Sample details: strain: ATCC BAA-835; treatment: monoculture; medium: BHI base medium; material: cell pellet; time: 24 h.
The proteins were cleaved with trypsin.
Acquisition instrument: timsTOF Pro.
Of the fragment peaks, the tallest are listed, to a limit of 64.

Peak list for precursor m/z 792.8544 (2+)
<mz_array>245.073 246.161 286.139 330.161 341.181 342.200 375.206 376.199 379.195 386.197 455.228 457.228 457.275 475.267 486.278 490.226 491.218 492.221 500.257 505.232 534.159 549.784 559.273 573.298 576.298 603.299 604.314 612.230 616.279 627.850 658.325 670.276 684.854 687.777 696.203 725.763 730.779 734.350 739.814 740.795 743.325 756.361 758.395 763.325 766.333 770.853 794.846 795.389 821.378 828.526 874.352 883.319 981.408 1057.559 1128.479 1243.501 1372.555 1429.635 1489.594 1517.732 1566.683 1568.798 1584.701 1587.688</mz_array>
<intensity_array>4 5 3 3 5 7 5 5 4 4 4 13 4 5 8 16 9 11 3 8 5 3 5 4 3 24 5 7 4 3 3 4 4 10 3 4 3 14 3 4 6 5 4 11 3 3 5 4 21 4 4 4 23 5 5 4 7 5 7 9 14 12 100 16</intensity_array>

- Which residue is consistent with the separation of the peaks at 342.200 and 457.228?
  The peaks are 115.028 apart, matching aspartate (D) with residue mass 115.027.

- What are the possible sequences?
  VIEDFC[Carbamidomethyl]SMIDEAR
P(correct): 99%
Other candidates: none

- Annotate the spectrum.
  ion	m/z
y4	490.226
y5	603.299
y6	734.350
y7	821.378
y8	981.408
y8^2+	491.218
y9	1128.479
y10	1243.501
y11	1372.555
y12^2+	743.325
b3	342.200
b4	457.228
prec	1584.701